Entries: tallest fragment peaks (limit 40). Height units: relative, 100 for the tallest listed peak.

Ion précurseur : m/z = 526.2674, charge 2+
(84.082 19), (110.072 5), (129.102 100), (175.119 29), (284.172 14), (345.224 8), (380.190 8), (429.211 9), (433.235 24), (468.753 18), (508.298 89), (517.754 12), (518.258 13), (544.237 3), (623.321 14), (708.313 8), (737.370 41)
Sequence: DAKNDPVHR (prob. 0.99)
Elemental formula: C43H70N16O15 | Calculated monoisotopic mass: 1050.5207 Da | Precursor error: -0.4 ppm | Explained intensity: 67% | Source protein: GST N-terminal domain-containing protein (PP_1822, Q88LV5) | Protein positions: 72-80 | Observed mass: 1050.520 Da | Order not fixed by the main ion series: P6-H8
Assignments:
- imm K-17, 84.08
- imm H, 110.07
- y1, 175.12
- b4, 429.21
- y7^2, 433.24
- y8^2, 468.75
- y4, 508.30
- parent-17^2, 517.75
- parent-17^2 iso1, 518.26
- b5, 544.24
- y5, 623.32
- y6, 737.37

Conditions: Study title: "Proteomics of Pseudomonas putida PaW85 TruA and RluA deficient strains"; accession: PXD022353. Origin (species): Pseudomonas putida KT2440. Cells grown in M9 glucose + casamino acids to mid-log (OD580 ~1.0); whole-cell proteome trypsin digested; label-free LC-MS/MS on Agilent 1200 nanoLC with LTQ Orbitrap XL; MaxQuant/Perseus quantification. The proteins had been digested by trypsin. The spectra were recorded on LTQ Orbitrap XL.